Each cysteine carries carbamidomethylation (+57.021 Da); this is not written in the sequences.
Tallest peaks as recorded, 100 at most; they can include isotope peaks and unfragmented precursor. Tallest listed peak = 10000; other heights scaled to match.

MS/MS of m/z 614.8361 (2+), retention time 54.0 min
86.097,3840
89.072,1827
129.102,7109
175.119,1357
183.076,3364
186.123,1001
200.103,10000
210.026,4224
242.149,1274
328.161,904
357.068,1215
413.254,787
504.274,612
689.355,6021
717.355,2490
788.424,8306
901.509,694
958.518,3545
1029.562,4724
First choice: AQAGIVGQSLER, probability 99%
Modifications: none; Chemical formula: C51H89N17O18; Calculated monoisotopic mass: 1227.6571 Da; Share of listed intensity explained: 65%; Cleavages seen: 6 of 11; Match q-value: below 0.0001; Neutral mass: 1227.658 Da
Matched peaks: b_2 = 200.103, y_7 = 788.424, y_6 = 689.355, y_10 = 1029.562, imm. L/I = 86.097, b_2-NH3 = 183.076, y_1 = 175.119, int. AGI = 242.149, b_4 = 328.161, y_8 = 901.509, y_4 = 504.274

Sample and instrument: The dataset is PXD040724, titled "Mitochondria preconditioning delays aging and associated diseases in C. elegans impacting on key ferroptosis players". The material is from Caenorhabditis elegans. The sample: material: whole worms; extract: tryptic digest of worm lysate. The digestion used trypsin. Note that the instrument was Q Exactive.